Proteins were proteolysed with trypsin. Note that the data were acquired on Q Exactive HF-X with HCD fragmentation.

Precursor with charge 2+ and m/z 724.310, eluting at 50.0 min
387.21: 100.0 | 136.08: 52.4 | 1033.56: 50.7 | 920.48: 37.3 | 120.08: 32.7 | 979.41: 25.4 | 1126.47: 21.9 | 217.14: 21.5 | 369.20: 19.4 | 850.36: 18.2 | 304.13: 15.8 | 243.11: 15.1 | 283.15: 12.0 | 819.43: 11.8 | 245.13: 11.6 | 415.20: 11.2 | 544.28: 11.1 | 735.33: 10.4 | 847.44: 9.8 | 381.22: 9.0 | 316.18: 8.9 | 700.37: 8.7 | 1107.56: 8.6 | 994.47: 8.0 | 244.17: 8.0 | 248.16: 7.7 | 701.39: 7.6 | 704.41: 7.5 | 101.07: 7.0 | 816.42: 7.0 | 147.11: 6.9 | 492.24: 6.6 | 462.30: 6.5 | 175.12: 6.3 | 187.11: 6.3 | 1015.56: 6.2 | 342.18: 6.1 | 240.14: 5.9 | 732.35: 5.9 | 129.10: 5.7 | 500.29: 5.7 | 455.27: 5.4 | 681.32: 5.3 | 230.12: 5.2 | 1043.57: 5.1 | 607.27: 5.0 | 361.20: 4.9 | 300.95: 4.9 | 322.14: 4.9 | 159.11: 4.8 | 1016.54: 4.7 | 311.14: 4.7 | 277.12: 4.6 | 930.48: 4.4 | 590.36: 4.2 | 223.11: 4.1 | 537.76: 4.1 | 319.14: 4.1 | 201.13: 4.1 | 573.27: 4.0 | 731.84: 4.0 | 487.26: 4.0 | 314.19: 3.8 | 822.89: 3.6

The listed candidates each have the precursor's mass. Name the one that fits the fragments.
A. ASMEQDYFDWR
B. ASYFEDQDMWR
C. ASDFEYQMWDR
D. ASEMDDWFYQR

Option B, ASYFEDQDMWR.

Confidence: 0.99
Peak assignments: 136.08 is immonium Y, 120.08 is immonium F, 979.41 is y7+, 1126.47 is y8+, 850.36 is y6+, 304.13 is b3-H2O+, 735.33 is y5+, 101.07 is immonium Q, 492.24 is y3+, 175.12 is y1+, 607.27 is y4+, 361.20 is y2+, 322.14 is b3+
Another precursor seems to contribute: GGQVLM[Oxidation]FGVGGPDAK, 2+, precursor 724.87. Ions: 147.11 is y1+, 243.11 is b3+, 342.18 is b4+, 487.26 is y5+, 544.28 is y6+, 700.37 is y8+, 847.44 is y9+, 994.47 is y10+, 1107.56 is y11+